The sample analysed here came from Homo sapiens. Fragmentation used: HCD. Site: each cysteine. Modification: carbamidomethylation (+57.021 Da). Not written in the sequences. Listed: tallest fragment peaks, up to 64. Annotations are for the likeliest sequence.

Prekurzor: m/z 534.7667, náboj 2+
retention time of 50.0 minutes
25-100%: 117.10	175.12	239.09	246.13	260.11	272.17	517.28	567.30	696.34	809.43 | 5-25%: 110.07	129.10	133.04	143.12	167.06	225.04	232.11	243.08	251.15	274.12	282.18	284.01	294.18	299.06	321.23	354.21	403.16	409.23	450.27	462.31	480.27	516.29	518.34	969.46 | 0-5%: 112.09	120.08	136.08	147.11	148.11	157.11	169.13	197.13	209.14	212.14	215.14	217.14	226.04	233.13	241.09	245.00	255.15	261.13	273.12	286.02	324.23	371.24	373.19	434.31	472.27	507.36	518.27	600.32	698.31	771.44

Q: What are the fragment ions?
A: y1 +R = 175.12, y2 +P = 272.17, y3 +H = 409.23, y4 +A = 480.27, y5 +S = 567.30, y6 +E = 696.34, y7 +L = 809.43, y8 +C = 969.46, b2 +VC = 260.11, b3 +L = 373.19, y1-H2O = 157.11, y2-NH3 = 255.15, a2 = 232.11, internal CL-CO = 246.13, internal CL = 274.12, internal CLE = 403.16, Imm-H = 110.07, Imm-R-NH3 = 112.09, Imm-C(cam) = 133.04

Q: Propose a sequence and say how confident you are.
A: VCLESAHPR
Confidence: 99%

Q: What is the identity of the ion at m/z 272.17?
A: At m/z 272.17: y2, corresponding to the last 2 residues (PR), charge 1+.